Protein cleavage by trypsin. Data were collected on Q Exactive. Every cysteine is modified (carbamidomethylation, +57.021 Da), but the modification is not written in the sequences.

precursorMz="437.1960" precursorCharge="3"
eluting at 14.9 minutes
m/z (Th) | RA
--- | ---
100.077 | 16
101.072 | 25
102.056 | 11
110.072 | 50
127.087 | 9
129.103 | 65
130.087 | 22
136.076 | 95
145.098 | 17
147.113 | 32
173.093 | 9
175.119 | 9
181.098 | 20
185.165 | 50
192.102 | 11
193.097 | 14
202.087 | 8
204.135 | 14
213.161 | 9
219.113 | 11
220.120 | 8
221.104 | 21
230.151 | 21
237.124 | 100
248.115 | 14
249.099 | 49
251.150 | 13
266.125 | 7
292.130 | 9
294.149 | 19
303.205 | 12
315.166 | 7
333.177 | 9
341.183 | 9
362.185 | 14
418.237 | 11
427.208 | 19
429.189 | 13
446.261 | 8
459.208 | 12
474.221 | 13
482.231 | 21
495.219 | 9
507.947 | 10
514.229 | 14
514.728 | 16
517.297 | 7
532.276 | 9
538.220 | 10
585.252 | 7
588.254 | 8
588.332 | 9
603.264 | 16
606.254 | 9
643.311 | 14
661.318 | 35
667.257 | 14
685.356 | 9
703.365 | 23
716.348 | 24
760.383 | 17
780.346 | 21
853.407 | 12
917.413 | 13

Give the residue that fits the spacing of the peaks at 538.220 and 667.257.
They sit 129.037 apart, and that matches glutamate (E) (residue mass 129.043).

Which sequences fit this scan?
TYQHLEDEM[Oxidation]K (confidence 99%)

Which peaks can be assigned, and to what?
ion	m/z
y1	147.11
y2	294.15
y4	538.22
y5	667.26
y6	780.35
y7	917.41
y7 2+	459.21
b5	643.31
y1-H2O	129.10
y1-NH3	130.09
y2-CH4SO	230.15
y4-CH4SO	474.22
y5-CH4SO	603.26
y6-CH4SO	716.35
y7-CH4SO	853.41
y7-CH4SO 2+	427.21
y8-H2O 2+	514.23
y8-NH3 2+	514.73
a2	237.12
int(YQH)	429.19
int(HLED)	495.22
imm Q	101.07
imm E	102.06
imm H	110.07
imm Y	136.08
Probable co-eluting peptide: LVENDGVK/2 at m/z 437.24, with b2 213.16, y3 303.21, y5 532.28, y6 661.32, y7 760.38